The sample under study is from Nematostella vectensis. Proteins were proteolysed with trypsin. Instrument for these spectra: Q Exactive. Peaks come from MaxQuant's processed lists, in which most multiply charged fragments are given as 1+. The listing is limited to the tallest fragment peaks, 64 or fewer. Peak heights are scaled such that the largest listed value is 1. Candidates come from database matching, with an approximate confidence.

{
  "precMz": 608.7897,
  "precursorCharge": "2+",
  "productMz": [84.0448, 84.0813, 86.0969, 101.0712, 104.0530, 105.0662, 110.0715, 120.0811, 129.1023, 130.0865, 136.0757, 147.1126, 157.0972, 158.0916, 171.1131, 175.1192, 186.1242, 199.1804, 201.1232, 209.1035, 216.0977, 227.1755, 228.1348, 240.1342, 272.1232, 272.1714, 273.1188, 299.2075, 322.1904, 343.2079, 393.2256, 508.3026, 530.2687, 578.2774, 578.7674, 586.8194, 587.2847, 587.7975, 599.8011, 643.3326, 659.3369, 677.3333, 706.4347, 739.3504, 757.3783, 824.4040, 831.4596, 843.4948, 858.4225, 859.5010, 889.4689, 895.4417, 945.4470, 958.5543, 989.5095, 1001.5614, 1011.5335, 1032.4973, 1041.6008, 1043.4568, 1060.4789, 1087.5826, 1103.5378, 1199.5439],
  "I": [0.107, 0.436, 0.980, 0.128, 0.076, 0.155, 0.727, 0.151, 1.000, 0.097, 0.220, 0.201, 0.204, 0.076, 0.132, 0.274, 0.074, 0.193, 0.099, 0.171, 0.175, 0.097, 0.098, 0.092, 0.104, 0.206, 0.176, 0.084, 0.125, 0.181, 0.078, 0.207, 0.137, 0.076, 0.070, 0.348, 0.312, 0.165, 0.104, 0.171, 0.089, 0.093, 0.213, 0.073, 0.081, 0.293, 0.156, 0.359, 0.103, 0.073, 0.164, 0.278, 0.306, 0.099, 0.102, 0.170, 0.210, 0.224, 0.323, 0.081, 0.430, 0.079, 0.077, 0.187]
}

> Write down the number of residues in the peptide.
It contains 10 residues.

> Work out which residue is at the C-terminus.
Arginine, R.

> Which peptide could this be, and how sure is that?
[Carbamyl]-IDSTNHYAPR - probable, 90%

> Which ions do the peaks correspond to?
immonium L/I	86.0969
immonium H	110.0715
a1	129.1023
immonium Y	136.0757
b1	157.0972
y1-NH3	158.0916
y1	175.1192
internal TN	216.0977
b2	272.1232
y2	272.1714
y3	343.2079
y5	643.3326
y6	757.3783
y7	858.4225
y8	945.4470
y9-NH3	1043.4568
y9	1060.4789